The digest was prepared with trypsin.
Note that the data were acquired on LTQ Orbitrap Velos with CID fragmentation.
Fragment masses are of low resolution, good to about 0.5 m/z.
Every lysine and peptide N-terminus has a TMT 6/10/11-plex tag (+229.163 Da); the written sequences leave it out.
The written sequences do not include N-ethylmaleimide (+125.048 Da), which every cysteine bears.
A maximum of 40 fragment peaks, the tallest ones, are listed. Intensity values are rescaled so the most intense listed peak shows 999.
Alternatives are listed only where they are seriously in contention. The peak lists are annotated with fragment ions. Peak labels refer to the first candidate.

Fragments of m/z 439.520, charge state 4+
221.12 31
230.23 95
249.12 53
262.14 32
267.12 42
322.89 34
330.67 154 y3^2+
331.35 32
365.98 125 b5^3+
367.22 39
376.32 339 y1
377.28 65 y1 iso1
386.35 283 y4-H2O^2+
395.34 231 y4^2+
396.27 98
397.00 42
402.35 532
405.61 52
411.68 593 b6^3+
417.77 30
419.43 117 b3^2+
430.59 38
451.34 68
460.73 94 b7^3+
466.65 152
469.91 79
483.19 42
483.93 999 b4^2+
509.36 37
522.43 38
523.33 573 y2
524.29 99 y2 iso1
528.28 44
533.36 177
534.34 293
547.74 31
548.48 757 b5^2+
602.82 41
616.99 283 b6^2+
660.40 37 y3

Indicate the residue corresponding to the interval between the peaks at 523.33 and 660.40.
Taking the difference yields 137.07, in agreement with histidine (H), residue mass 137.06.

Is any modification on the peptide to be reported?
No modification to report.

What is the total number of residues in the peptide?
8 residues in total.

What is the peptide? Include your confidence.
HLKEEHFK 99%